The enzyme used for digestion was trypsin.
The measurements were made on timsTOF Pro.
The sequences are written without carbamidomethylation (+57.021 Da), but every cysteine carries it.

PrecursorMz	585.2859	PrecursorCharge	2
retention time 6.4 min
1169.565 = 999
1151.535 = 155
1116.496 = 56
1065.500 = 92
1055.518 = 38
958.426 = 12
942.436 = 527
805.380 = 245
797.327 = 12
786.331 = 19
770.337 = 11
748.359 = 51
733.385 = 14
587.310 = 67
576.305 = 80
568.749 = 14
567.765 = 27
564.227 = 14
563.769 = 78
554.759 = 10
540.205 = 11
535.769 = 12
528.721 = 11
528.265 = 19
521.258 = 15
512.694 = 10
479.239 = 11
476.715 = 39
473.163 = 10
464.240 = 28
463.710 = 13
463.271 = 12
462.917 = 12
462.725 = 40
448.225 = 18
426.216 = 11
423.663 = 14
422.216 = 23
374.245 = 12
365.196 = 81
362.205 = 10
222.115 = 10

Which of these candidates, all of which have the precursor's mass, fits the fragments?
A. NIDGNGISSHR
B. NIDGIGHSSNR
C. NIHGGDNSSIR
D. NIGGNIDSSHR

Candidate C, NIHGGDNSSIR. Match counts for b and y ions: 3 for A, 3 for B, 9 for C and 3 for D.

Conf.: 99%
Fragment assignments: 365.20 (b3); 422.22 (b4); 462.73 (y9-H2O^2+); 479.24 (b5); 528.27 (y10^2+); 576.31 (y5); 748.36 (y7); 805.38 (y8); 942.44 (y9); 1055.52 (y10); 1169.57 (precursor)